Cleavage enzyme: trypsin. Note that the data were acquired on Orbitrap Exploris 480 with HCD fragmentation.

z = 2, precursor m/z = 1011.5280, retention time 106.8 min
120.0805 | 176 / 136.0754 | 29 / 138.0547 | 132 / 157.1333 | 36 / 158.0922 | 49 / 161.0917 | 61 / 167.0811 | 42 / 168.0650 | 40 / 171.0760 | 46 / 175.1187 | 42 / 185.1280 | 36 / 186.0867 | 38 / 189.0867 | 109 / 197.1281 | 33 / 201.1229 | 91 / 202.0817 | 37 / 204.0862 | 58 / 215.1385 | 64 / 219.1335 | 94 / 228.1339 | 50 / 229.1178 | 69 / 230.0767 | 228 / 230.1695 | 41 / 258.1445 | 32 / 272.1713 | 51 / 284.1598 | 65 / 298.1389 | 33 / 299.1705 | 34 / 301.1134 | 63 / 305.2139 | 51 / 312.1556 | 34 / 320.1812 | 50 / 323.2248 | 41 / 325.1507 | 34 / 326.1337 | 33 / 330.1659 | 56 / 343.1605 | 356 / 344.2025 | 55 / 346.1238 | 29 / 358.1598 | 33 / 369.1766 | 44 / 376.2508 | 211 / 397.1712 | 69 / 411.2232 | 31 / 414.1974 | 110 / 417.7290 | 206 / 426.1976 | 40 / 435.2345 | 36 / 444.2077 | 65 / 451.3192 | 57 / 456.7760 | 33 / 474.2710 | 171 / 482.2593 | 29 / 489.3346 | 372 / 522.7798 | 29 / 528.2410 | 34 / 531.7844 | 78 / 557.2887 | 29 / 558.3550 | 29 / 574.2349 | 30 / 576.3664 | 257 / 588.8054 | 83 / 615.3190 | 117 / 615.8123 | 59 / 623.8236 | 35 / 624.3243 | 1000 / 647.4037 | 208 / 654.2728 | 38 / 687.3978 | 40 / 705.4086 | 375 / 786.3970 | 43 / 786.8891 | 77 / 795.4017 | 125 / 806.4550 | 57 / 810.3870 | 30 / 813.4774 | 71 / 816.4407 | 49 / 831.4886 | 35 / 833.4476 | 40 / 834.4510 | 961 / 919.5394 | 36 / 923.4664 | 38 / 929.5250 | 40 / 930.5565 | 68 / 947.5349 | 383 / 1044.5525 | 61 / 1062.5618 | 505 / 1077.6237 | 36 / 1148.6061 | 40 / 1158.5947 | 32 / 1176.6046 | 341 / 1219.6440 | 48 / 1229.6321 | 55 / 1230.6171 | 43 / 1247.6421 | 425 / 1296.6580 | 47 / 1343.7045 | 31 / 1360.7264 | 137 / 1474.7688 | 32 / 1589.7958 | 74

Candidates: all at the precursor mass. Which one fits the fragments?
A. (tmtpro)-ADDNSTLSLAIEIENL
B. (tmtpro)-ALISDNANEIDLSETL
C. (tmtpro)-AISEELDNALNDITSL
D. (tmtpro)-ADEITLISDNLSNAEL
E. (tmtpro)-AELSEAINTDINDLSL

Candidate C.

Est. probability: 0.99
Ion assignments: 834.4510 -> b5 | 1062.5618 -> b7 | 1247.6421 -> b9 | 947.5349 -> b6 | 705.4086 -> b4 | 489.3346 -> b2 | 343.1605 -> int. LDN | 1176.6046 -> b8 | 576.3664 -> b3 | 230.0767 -> int. DN | 376.2508 -> b1 | 1360.7264 -> b10 | 414.1974 -> int. LDNA | 189.0867 -> int. TS | 219.1335 -> y2 | 201.1229 -> y2-H2O | 1589.7958 -> b12 | 229.1178 -> int. LD | 444.2077 -> int. NDIT | 215.1385 -> int. IT | 301.1134 -> int. DNA | 1044.5525 -> b7-H2O | 161.0917 -> int. TS-CO | 806.4550 -> a5 | 330.1659 -> int. ISE | 1229.6321 -> b9-H2O | 305.2139 -> intact tag | 320.1812 -> y3 | 228.1339 -> int. LN | 158.0922 -> int. NA-CO | 816.4407 -> b5-H2O | 1219.6440 -> a9 | 171.0760 -> int. TS-H2O | 1230.6171 -> b9-NH3 | 687.3978 -> b4-H2O | 1148.6061 -> a8 | 929.5250 -> b6-H2O | 186.0867 -> int. NA | 202.0817 -> int. DN-CO | 919.5394 -> a6 | 185.1280 -> int. AL | 157.1333 -> int. AL-CO | 312.1556 -> int. ISE-H2O | 299.1705 -> int. NAL | 197.1281 -> int. IT-H2O | 358.1598 -> int. ELD | 1158.5947 -> b8-H2O | 1474.7688 -> b11 | 1343.7045 -> b10-NH3 | 346.1238 -> int. SEE | 558.3550 -> b3-H2O